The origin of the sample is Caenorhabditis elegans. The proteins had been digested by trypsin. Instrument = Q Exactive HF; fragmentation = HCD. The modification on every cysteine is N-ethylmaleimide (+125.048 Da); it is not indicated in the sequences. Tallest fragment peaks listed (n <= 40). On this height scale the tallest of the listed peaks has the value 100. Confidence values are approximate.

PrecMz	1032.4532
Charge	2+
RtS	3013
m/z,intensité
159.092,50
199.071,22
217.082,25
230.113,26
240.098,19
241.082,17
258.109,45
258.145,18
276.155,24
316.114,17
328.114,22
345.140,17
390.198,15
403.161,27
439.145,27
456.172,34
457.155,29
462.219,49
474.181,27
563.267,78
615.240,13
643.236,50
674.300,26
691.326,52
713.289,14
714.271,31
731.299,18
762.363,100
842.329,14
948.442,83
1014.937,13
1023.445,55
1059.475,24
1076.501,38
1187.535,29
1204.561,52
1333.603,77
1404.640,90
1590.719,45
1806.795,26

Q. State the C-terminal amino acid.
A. K, that is, lysine.

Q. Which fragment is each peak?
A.
y2 276.155
y4 462.219
y5 563.267
y6 691.326
y7 762.363
y8 948.442
y9 1076.501
y10 1204.561
y11 1333.603
y12 1404.640
y13 1590.719
y15 1806.795
b2 258.109
b3 345.140
b4 474.181
b6 731.299
y2-H2O 258.145
y6-NH3 674.300
y9-NH3 1059.475
y10-NH3 1187.535
b2-H2O 240.098
b2-NH3 241.082
b3-NH3 328.114
b4-H2O 456.172
b4-NH3 457.155
b5-NH3 643.236
b6-H2O 713.289
b6-NH3 714.271
b7-H2O 842.329
a2 230.113
p-H2O(2+) 1023.445
int ES-H2O 199.071
int ES 217.082
int GEE 316.114
int SEW 403.161
imm W 159.092

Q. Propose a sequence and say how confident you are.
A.
- QESEWAEQQWAQTGEEK - confident, 99%

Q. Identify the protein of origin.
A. Vitellogenin-6 (vit-6, P18948), residues 318 to 334.

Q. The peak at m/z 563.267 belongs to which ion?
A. m/z 563.267 is labelled y5, which refers to the last 5 residues (TGEEK), charge 1+.